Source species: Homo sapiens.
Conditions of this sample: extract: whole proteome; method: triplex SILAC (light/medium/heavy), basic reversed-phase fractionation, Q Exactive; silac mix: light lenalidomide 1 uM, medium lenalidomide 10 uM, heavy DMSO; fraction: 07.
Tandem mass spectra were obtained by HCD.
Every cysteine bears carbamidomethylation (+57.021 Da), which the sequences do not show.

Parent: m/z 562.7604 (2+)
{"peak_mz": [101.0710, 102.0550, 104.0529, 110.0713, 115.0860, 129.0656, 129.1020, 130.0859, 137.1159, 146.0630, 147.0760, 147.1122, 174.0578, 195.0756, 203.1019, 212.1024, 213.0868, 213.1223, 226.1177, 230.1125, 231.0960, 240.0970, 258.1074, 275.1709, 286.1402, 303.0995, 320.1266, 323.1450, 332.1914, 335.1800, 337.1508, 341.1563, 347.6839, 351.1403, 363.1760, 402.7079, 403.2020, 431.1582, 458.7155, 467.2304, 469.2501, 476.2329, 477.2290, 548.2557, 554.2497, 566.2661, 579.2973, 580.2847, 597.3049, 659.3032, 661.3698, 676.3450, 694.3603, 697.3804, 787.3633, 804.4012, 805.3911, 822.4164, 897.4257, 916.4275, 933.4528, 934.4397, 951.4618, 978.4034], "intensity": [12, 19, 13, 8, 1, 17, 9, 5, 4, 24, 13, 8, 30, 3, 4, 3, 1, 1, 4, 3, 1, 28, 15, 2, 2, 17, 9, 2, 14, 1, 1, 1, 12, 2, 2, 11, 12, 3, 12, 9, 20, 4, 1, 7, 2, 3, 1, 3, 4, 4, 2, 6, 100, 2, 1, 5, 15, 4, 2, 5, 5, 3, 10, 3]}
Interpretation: (ac)-MEQPQHGGAK
Estimated probability: 99%
Elemental formula: C46H73N15O16S; Calculated monoisotopic mass: 1123.5080 Da; Precursor mass error: -1.6 ppm; Bond coverage: 8 of 9; Taxon: Homo sapiens; Neutral mass: 1123.506 Da; Residues whose order the peaks leave open: G8-A9
Peak assignments:
101.0710: imm(Q)
102.0550: imm(E)
104.0529: imm(M)
110.0713: imm(H)
129.0656: int. GA
129.1020: y(1)-H2O
130.0859: y(1)-NH3
146.0630: a(1)
147.1122: y(1)
174.0578: b(1)
226.1177: int. QP
230.1125: int. EQ-CO
240.0970: int. EQ-H2O
258.1074: int. EQ
275.1709: y(3)
303.0995: b(2)
323.1450: int. QHG
332.1914: y(4)
347.6839: y(7)²⁺
363.1760: int. PQH
403.2020: y(8)-NH3²⁺
431.1582: b(3)
467.2304: y(9)-H2O²⁺
469.2501: y(5)
476.2329: y(9)²⁺
548.2557: int. PQHGGA
554.2497: p-NH3²⁺
580.2847: y(6)-NH3
597.3049: y(6)
694.3603: y(7)
805.3911: y(8)-NH3
822.4164: y(8)
933.4528: y(9)-H2O
934.4397: y(9)-NH3
951.4618: y(9)
978.4034: b(9)